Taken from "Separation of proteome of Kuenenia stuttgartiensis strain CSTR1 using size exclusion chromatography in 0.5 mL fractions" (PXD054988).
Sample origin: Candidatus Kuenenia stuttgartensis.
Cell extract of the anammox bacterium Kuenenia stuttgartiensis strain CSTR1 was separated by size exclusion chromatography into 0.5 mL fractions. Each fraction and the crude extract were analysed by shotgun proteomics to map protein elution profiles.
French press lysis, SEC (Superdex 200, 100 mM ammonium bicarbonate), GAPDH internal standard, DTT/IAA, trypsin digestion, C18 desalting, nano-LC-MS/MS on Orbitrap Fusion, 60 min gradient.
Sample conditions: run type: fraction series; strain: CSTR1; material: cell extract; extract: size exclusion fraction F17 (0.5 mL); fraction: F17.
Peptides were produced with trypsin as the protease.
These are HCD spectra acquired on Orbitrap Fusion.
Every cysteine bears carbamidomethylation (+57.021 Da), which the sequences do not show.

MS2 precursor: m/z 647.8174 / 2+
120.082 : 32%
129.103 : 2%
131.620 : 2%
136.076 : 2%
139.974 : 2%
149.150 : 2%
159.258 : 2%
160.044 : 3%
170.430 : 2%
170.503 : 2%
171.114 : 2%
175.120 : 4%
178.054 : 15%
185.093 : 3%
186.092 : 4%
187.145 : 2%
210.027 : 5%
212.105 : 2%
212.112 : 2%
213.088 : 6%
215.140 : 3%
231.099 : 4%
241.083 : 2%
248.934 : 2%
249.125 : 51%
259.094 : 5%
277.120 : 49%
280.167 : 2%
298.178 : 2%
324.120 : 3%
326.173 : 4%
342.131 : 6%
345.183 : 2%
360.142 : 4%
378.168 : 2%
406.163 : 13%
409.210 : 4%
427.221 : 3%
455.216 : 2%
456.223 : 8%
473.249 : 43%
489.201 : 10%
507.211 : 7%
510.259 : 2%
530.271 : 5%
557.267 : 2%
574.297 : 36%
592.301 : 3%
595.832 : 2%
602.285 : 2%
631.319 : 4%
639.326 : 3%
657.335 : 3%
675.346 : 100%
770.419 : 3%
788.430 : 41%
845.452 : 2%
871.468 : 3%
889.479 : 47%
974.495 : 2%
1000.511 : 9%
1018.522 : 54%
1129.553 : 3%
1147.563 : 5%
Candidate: FEETLTTPNSR
Reliability: 0.99
Mods: none | Chemical formula: C55H87N15O21 | Error: +0.1 ppm | Share of listed intensity explained: 86% | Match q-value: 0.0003 | Protein match: Cytochrome c551 peroxidase (ccpA, Q1Q0Y1) | Position in protein: 196-206 | Neutral mass: 1293.620 Da | Peptide ends: one end was not made by the enzyme | Order not shown by the fragments: P8-S10
Interpreted peaks: y(6)+ at 675.346, y(9)+ at 1018.522, a(2)+ at 249.125, b(2)+ at 277.120, y(8)+ at 889.479, y(4)+ at 473.249, y(7)+ at 788.430, y(5)+ at 574.297, imm. F at 120.082, b(3)+ at 406.163, b(4)-H2O+ at 489.201, y(9)-H2O+ at 1000.511, y(4)-NH3+ at 456.223, b(4)+ at 507.211, internal-EET-H2O at 342.131, internal-ET-H2O at 213.088, y(10)+ at 1147.563, internal-EE at 259.094, internal-EET at 360.142, internal-ET at 231.099, y(1)+ at 175.120, y(6)-H2O+ at 657.335, y(8)-H2O+ at 871.468, internal-TL at 215.140, y(7)-H2O+ at 770.419, y(10)-H2O+ at 1129.553, b(5)-H2O+ at 602.285, internal-PN at 212.105, y(5)-NH3+ at 557.267, internal-TL-CO at 187.145, internal-EE-H2O at 241.083, a(3)+ at 378.168